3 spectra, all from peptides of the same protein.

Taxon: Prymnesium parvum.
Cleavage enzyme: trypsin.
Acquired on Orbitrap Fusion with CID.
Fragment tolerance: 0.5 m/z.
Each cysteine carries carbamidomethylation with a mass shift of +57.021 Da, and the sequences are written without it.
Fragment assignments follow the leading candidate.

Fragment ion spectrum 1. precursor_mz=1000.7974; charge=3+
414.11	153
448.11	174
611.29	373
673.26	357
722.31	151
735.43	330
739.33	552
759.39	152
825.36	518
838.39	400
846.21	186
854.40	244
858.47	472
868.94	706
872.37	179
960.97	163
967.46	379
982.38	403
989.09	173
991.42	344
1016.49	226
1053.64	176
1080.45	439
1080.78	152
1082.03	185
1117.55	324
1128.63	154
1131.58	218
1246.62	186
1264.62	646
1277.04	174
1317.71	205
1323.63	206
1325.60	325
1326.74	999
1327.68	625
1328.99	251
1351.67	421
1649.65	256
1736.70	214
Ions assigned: 448.11 y4+, 611.29 y5+, 739.33 y6+, 838.39 y7+, 967.46 y8+, 1080.45 y9+, 1323.63 y11+, 1649.65 y14+, 825.36 y14++, 1736.70 y15+, 868.94 y15++, 759.39 b7+, 858.47 b8+, 1016.49 b10+, 1117.55 b11+, 1264.62 b12+, 1351.67 b13+, 960.97 b18++, 1082.03 b20++, 1131.58 b21++, 1277.04 b23++, 1326.74 b24++, 722.31 y6-NH3+, 1246.62 b12-H2O+, 1317.71 b24-H2O++
First choice: SLEDGKEVSATFSPNDNELEVQYVDSK (0.99)

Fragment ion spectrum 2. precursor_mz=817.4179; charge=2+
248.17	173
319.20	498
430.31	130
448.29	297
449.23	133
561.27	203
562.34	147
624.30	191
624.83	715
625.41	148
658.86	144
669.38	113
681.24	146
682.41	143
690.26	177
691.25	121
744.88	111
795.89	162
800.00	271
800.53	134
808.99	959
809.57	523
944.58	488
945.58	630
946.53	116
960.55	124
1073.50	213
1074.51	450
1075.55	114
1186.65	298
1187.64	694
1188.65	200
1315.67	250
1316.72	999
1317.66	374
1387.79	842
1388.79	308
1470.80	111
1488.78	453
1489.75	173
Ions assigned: 248.17 y2+, 319.20 y3+, 448.29 y4+, 561.27 y5+, 944.58 y8+, 624.83 y11++, 690.26 b7+, 960.55 b9+, 1073.50 b10+, 1186.65 b11+, 1315.67 b12+, 430.31 y4-H2O+, 1470.80 b14-NH3+
First choice: ATVDTSDRNILEATK (0.99)

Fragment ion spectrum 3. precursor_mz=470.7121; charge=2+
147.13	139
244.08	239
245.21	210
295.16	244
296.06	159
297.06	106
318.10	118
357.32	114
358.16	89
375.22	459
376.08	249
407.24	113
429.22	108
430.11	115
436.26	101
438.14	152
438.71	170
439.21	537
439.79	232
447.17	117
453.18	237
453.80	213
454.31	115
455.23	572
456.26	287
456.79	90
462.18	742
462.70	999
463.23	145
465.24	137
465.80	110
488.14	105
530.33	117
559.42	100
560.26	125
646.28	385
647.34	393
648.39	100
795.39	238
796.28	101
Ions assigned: 147.13 y1+, 318.10 y3+, 375.22 y4+, 559.42 y6+, 646.28 y7+, 295.16 b2+, 453.18 b4+
First choice: M(+15.99)M(+15.99)SALGGNK (0.99)

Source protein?
Uncharacterized protein (AB1Y20_008974, A0AB34K2I1).

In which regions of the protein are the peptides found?
MMSALGGNK (152-160), SLEDGKEVSATFSPNDNELEVQYVDSK (185-211), ATVDTSDRNILEATK (222-236).

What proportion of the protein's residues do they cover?
That is 51 of 245 residues, so 21%.